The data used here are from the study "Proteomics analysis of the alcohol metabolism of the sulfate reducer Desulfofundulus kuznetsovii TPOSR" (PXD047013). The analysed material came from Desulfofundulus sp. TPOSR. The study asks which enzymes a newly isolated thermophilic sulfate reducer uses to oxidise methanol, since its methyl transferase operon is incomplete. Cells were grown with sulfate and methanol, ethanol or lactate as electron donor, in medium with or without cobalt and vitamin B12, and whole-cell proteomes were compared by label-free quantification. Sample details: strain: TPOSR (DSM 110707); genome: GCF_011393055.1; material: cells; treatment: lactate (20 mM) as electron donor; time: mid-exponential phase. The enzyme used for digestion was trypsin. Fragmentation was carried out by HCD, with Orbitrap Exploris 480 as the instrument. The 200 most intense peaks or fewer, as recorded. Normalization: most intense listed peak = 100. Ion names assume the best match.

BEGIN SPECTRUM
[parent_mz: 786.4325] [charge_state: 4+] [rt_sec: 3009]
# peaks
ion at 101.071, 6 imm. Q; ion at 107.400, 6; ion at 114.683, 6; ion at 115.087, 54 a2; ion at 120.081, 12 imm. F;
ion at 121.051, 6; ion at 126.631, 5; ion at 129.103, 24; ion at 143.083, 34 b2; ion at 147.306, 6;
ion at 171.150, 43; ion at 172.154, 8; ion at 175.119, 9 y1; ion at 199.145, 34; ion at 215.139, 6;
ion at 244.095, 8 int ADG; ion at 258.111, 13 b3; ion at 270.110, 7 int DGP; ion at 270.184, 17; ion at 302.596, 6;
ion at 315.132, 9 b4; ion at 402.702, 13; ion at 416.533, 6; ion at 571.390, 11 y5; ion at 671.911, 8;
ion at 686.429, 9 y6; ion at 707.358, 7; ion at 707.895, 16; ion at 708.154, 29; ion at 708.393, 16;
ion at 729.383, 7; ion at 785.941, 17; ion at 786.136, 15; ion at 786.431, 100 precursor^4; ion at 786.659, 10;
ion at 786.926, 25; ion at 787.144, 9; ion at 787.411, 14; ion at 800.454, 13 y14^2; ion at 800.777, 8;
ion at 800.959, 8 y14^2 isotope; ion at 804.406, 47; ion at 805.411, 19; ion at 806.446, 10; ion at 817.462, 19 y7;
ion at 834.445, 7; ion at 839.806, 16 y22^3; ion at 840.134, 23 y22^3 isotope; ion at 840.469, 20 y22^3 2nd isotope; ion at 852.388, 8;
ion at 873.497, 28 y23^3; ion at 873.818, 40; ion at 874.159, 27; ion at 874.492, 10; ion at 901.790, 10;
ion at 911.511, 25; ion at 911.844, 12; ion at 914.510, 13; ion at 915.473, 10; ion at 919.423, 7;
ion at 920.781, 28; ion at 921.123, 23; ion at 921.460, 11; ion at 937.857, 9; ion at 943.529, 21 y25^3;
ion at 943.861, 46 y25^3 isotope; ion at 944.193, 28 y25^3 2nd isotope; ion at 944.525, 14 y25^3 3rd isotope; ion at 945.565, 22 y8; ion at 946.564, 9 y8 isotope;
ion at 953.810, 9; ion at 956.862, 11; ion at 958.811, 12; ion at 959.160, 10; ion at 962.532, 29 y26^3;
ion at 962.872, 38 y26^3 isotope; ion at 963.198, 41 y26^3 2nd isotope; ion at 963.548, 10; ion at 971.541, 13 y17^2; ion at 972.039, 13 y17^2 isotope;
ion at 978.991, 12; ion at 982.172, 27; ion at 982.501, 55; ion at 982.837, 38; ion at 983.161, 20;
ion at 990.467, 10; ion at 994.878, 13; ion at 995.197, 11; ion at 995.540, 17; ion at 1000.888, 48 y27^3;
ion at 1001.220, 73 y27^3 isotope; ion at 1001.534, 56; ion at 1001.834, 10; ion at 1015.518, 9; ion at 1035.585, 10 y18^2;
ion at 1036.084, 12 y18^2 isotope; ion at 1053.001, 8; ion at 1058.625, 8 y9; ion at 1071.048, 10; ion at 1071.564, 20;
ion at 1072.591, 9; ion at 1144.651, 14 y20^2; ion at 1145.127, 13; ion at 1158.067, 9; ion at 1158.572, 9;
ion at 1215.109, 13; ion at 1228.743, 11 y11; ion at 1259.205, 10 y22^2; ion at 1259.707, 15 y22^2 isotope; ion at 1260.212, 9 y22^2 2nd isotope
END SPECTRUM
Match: AADGPLTTQFAKDQVEELGLLKMDLLGLR (prob. 99%)
PTMs: none
Formula: C139H232N36O44S
Monoisotopic mass: 3141.6744 Da
Precursor mass error: +8.4 ppm
Order not fixed by the main ion series: P5-L6, T8-Q9, F10-A11, D13-V15, E16-L18, G19-L20, L25-L28